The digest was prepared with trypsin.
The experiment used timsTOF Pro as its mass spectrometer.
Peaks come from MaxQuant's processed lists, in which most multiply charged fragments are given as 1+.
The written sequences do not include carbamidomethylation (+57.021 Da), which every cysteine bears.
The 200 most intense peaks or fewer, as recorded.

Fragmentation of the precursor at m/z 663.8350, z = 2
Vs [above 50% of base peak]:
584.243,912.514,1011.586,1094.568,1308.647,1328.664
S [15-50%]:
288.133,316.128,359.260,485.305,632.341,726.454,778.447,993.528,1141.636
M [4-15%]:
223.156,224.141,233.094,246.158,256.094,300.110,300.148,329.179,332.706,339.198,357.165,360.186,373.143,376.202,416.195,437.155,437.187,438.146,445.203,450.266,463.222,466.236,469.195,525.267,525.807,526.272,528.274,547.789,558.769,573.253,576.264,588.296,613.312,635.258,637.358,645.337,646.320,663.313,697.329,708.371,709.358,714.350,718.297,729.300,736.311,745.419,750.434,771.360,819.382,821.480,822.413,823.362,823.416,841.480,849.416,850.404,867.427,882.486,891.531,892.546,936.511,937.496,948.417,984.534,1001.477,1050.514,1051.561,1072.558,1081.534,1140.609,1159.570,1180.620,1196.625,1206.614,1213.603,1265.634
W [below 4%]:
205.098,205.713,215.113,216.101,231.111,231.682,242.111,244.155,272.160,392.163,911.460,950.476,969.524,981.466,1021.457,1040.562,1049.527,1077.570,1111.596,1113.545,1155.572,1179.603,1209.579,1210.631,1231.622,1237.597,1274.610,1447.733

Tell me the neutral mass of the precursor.
It is 1325.655 Da, since (m/z − 1.00728) × 2 gives that value.

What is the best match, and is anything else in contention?
TMTGDAIDYLVK
Probability: 99%

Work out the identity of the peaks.
205.098: a2 | 233.094: b2 | 316.128: b3-H2O | 359.260: y3 | 547.789: y10^2 | 613.312: y11^2 | 637.358: y5 | 750.434: y6 | 821.480: y7 | 936.511: y8 | 993.528: y9 | 1094.568: y10

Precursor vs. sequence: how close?
Error +1.3 ppm vs. calculated m/z 663.8341.

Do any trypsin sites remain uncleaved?
No missed cleavages.